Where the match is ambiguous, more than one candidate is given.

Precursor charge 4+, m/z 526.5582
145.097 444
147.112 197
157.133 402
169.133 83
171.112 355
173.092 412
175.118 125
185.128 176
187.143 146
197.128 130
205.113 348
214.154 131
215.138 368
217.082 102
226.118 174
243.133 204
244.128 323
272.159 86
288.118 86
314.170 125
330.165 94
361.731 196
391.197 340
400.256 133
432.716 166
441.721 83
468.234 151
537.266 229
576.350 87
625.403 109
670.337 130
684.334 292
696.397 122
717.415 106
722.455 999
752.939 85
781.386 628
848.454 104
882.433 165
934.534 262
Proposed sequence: TAAIEIITLDKPDPPKGPVK
Conf.: 90%
Formula: C96H163N23O29
Precursor mass error: +2.4 ppm
Precursor neutral mass: 2102.204 Da
Peak identities: 145.097 (a2), 147.112 (y1), 173.092 (b2), 226.118 (b3-H2O), 244.128 (b3), 314.170 (int(AIE)), 330.165 (int(TLD)), 361.731 (y7++), 400.256 (y4), 576.350 (int(PPKGPV)), 625.403 (y6), 696.397 (y13++), 722.455 (y7), 752.939 (y14++), 934.534 (y9)
Probable co-eluting peptide: VATPFGGFEK, 2+, precursor 526.77. Ions: 171.112 (b2), 272.159 (b3), 537.266 (y5), 684.334 (y6), 781.386 (y7), 882.433 (y8)

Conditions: The sample was sourced from Mus musculus. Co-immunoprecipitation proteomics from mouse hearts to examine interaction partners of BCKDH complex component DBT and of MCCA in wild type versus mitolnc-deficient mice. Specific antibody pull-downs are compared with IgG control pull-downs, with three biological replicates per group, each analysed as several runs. Conditions of this sample: genotype: wild type; treatment: anti-MCCA antibody pull-down. Digestion was done with trypsin. How were the spectra acquired? On Q Exactive, using HCD.